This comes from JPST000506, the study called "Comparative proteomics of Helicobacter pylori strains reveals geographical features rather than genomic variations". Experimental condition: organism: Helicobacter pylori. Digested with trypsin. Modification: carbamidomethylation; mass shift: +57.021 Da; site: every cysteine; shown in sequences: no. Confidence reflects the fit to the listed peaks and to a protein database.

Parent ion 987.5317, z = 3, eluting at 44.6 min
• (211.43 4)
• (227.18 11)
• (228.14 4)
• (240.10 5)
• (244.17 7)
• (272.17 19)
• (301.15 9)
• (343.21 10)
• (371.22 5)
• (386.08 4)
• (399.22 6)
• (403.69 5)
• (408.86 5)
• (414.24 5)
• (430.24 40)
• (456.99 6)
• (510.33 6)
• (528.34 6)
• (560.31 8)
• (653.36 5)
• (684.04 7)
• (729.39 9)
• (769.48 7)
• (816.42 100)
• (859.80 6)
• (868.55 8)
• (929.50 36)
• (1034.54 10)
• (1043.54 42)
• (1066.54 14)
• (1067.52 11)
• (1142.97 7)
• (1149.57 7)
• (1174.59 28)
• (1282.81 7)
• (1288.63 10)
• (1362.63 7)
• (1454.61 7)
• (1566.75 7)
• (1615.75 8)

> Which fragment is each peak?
[(272.17, "y2 +PR"), (343.21, "y3 +A"), (430.24, "y4 +S"), (729.39, "y7 +EAV"), (816.42, "y8 +S"), (929.50, "y9 +I"), (1043.54, "y10 +N"), (1174.59, "y11 +M"), (1288.63, "y12 +N"), (227.18, "b2 +II"), (528.34, "b5 +TTV"), (769.48, "b7 +LQ"), (868.55, "b8 +V"), (510.33, "b5-H2O"), (228.14, "int(QV)"), (301.15, "int(SNV)")]

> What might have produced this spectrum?
* IITTVLQVISNVIDYNMNISEAVSAPR, probability 0.99

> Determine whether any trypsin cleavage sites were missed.
No missed sites.